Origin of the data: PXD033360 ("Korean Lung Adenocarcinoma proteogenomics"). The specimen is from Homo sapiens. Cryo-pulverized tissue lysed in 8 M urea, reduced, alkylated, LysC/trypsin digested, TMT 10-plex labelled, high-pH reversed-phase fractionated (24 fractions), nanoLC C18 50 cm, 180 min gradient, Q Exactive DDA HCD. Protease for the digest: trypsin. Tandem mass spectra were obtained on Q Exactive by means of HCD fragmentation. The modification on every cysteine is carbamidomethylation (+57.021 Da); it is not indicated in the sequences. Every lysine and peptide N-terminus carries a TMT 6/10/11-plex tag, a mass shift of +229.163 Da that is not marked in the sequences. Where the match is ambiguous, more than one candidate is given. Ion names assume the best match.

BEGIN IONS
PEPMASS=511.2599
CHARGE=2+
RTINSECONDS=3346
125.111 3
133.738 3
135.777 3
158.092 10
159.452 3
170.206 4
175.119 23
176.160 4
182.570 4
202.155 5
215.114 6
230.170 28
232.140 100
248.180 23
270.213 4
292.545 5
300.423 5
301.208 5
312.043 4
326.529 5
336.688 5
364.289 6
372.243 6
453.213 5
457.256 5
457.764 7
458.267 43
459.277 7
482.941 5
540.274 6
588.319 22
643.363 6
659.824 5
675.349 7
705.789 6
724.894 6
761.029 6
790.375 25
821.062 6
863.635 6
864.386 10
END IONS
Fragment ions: 175.12 [y1 +R], 232.14 [y2 +G], 301.21 [b1 +A], 372.24 [b2 +A], 459.28 [b3 +S], 588.32 [b4 +E], 675.35 [b5 +S], 790.38 [b6 +D], 158.09 [y1-NH3], 215.11 [y2-NH3], 230.17 [intact tag]
Call: AASESDGR (99%)
Mods: only the fixed ones | Precursor mass error: +1.3 ppm | Backbone bonds with an ion: 7 of 7 | Neutral mass: 1020.505 Da | Order not shown by the fragments: none